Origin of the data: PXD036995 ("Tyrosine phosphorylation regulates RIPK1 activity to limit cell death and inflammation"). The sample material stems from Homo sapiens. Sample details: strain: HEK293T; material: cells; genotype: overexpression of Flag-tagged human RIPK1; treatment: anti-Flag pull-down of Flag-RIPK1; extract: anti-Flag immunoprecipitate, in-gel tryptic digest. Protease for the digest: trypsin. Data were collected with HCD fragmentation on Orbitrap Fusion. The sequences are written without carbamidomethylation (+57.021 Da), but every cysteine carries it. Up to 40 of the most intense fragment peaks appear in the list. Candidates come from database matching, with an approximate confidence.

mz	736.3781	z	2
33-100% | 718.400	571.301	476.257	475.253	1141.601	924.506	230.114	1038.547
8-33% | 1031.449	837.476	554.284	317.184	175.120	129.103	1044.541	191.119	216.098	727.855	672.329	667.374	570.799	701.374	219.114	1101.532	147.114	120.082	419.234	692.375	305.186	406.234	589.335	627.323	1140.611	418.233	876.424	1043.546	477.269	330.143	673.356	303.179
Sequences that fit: {"AFSQNSGLINHQR": "almost certain, 99%"}
Elemental formula: C62H98N22O20
Monoisotopic mass: 1470.7328 Da
Precursor error: +6.0 ppm
Bonds covered: 7 of 12
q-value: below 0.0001
Source protein: Zinc finger protein 24 (ZNF24, P17028)
Protein positions: 315-327
Species: Homo sapiens
Stretches of unproven order: A1-F2, S3-Q4, G7-I9, N10-H11
Peak assignments: 175.120: y1 | 303.179: y2 | 554.284: y4 | 837.476: y7 | 924.506: y8 | 1038.547: y9 | 627.323: y11(2+) | 219.114: b2 | 191.119: a2 | 330.143: internal SQN | 120.082: immonium F